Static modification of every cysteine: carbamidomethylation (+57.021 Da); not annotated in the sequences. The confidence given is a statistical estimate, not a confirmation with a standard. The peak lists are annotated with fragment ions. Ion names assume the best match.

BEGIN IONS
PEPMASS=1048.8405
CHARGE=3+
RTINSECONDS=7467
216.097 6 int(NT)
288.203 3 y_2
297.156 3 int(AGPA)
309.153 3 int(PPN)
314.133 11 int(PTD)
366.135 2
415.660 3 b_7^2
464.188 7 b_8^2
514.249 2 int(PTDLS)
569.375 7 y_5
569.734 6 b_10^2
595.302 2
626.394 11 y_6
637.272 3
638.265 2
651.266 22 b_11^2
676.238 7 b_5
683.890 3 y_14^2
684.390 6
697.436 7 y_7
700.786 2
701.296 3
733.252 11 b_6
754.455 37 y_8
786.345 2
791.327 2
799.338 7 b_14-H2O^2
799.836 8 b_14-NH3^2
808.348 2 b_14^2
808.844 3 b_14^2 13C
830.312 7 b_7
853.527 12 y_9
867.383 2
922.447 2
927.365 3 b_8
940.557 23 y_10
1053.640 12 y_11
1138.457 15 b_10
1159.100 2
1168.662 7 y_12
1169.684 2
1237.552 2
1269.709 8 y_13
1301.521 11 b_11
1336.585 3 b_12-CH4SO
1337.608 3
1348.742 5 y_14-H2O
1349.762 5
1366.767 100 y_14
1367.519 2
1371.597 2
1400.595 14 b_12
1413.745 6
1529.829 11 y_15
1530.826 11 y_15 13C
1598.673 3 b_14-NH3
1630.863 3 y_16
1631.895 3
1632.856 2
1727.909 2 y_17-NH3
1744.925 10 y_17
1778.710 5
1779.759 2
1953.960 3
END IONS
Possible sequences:
  M(+15.99)DHFEGPPPNYVNTYPTDLSVGAGPAILR 99%
Chemical formula: C141H210N36O44S | Calculated mass: 3143.5022 Da | Error: -0.8 ppm | Matched intensity: 86% | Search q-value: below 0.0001 | Source protein: DmX-like protein 2 (Dmxl2, Q8BPN8) | Residues: 2557-2585 | Precursor neutral mass: 3143.500 Da

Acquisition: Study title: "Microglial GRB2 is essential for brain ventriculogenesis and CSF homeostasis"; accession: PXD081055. Derived from Mus musculus. Recorded for this sample: material: whole brain; genotype: wild type (Grb2 fl/fl control). Cleaved with trypsin. Spectra from Q Exactive Plus, fragmentation method HCD.